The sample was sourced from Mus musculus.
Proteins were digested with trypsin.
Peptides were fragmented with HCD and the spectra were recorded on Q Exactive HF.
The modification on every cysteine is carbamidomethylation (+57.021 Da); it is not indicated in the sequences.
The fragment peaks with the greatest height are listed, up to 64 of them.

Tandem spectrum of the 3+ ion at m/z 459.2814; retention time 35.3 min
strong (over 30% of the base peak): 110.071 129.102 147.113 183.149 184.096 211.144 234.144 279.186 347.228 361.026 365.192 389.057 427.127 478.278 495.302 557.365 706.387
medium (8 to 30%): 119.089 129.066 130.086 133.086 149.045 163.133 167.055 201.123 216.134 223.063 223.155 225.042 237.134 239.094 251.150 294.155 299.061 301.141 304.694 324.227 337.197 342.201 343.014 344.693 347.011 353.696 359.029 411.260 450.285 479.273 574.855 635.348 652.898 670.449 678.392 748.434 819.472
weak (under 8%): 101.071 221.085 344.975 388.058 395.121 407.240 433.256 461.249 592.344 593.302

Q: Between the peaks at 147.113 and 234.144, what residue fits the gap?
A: The step is 87.031; serine (S) has residue mass 87.032 and matches it.

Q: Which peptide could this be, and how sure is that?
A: AGVHIK(succ)LPLLSK
Chance of being right: 0.99
Lower-ranked matches: none

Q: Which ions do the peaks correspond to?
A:
a2: 101.07
imm. H: 110.07
b2: 129.07
y1-H2O: 129.10
y1-NH3: 130.09
y1: 147.11
internal-LP-CO: 183.15
internal-LS: 201.12
internal-LP: 211.14
y2-H2O: 216.13
internal-HI-CO: 223.16
y2: 234.14
internal-VH: 237.13
internal-HI: 251.15
y5^2+: 279.19
internal-GVH: 294.16
internal-LPL: 324.23
a4: 337.20
internal-IK(succ): 342.20
b6-H2O^2+: 344.69
y3: 347.23
b6^2+: 353.70
b4: 365.19
internal-GVHI: 407.24
internal-PLLS: 411.26
a5: 450.29
b5: 478.28
y5: 557.37
y9^2+: 574.86
internal-HIK(succ)L: 592.34
y11^2+: 652.90
y6: 670.45
a6: 678.39
b6: 706.39
b7: 819.47

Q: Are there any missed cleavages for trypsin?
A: Zero.

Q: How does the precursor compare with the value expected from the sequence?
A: m/z calculated: 459.2818. Resulting error: -0.8 ppm.

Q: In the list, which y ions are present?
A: y1, y2, y3, y5, y6, y9 and y11.

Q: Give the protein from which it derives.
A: Creatine kinase U-type, mitochondrial (Ckmt1, P30275), residues 327 to 338.